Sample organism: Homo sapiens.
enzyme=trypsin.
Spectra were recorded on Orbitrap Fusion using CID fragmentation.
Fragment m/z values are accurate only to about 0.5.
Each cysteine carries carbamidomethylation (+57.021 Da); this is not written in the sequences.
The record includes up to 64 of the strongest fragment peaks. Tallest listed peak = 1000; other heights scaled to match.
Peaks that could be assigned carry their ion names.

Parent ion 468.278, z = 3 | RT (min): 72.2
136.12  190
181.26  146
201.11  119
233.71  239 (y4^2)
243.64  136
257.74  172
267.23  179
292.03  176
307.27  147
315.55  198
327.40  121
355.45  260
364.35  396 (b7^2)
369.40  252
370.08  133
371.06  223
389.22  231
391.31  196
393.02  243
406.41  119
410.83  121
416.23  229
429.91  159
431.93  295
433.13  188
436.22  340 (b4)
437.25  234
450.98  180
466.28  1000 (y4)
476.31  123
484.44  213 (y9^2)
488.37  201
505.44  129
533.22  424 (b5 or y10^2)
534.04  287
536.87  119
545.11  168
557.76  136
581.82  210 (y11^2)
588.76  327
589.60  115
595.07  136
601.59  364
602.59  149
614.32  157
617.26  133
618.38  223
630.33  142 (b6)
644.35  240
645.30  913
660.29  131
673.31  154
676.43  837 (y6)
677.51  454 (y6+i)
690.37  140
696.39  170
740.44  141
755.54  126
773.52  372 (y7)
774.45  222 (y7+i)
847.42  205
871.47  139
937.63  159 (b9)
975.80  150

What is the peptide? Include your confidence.
QLPPPPPPIPPPR
Est. probability: 0.98

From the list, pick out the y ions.
y4, y6, y7, y9 and y11.

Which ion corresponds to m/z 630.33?
At m/z 630.33: b6, corresponding to the first 6 residues (QLPPPP), charge 1+.